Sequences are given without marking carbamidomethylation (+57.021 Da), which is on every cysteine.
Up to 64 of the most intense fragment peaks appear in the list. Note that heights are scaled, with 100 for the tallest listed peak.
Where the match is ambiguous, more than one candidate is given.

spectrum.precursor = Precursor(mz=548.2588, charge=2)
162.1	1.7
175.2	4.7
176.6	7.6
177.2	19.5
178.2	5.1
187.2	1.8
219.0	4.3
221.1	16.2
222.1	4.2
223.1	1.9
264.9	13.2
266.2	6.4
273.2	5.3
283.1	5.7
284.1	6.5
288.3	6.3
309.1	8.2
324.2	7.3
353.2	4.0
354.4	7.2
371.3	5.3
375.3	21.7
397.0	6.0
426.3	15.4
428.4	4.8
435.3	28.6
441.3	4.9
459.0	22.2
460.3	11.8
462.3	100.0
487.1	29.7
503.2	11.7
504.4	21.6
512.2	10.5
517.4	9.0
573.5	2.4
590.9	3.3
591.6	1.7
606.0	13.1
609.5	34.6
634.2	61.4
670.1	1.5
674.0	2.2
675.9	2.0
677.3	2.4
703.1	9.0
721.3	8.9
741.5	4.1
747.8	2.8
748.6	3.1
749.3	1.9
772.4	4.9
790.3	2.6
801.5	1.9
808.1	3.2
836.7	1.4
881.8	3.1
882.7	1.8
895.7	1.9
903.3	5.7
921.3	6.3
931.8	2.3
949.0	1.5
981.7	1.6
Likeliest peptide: (pyro)-QDPYFSSIR
Confidence in the match: secure, 99%
Chemical formula: C50H70N12O16 | Calculated monoisotopic mass: 1094.5033 Da | Precursor error: -0.2 ppm | Bonds covered: 7 of 8 | Protein match: HTH-type transcriptional repressor MelR (melR, O34829) | Position in protein: 80-88 | Taxon: Bacillus subtilis | Precursor neutral mass: 1094.503 Da
Fragment matches: 175.2 (y1), 288.3 (y2), 324.2 (b3), 375.3 (y3), 426.3 (y7-H2O 2+), 435.3 (y7 2+), 462.3 (y4), 487.1 (b4), 609.5 (y5), 634.2 (b5), 703.1 (b6-H2O), 721.3 (b6), 772.4 (y6), 790.3 (b7-H2O), 921.3 (b8)

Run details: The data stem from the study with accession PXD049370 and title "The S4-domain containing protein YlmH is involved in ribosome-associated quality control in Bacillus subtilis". Sample origin: Bacillus subtilis subsp. subtilis str. 168. Experimental condition: strain: 168; material: cells; medium: LB; extract: anti-FLAG affinity pull-down, in-gel tryptic digest. Proteins were proteolysed with trypsin. The instrument used was Q Exactive Plus. Expect fragment mass errors of up to 0.5 m/z.